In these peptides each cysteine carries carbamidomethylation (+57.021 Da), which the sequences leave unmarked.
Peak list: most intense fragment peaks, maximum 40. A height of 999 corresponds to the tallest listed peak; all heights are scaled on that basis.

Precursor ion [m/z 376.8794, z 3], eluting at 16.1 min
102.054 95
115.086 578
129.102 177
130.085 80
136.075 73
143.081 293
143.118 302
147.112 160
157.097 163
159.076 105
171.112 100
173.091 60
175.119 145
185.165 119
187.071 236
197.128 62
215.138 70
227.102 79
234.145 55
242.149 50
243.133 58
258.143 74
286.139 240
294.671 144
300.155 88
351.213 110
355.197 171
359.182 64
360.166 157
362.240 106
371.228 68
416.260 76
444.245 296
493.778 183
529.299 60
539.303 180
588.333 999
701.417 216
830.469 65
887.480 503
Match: AAVGELPEKSK
Match confidence: 99%
Modifications: none
Error: -2.0 ppm
Bonds covered: 9 of 10
Precursor neutral mass: 1127.616 Da
Assigned peaks: 147.112 [y1]; 234.145 [y2]; 362.240 [y3]; 588.333 [y5]; 294.671 [y5^2]; 701.417 [y6]; 351.213 [y6^2]; 830.469 [y7]; 887.480 [y8]; 444.245 [y8^2]; 493.778 [y9^2]; 529.299 [y10^2]; 143.081 [b2]; 242.149 [b3]; 129.102 [y1-H2O]; 130.085 [y1-NH3]; 115.086 [a2]; 143.118 [internal AV-CO]; 157.097 [internal VG]; 159.076 [internal GE-CO]; 171.112 [internal AV]; 187.071 [internal GE]; 215.138 [internal EL-CO]; 227.102 [internal PE]; 243.133 [internal EL]; 258.143 [internal EK]; 286.139 [internal VGE]; 300.155 [internal GEL]; 355.197 [internal PEK]; 102.054 [immonium E]

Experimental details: Species of origin: Homo sapiens. Peptides were generated by digestion with trypsin. The data were collected using HCD fragmentation.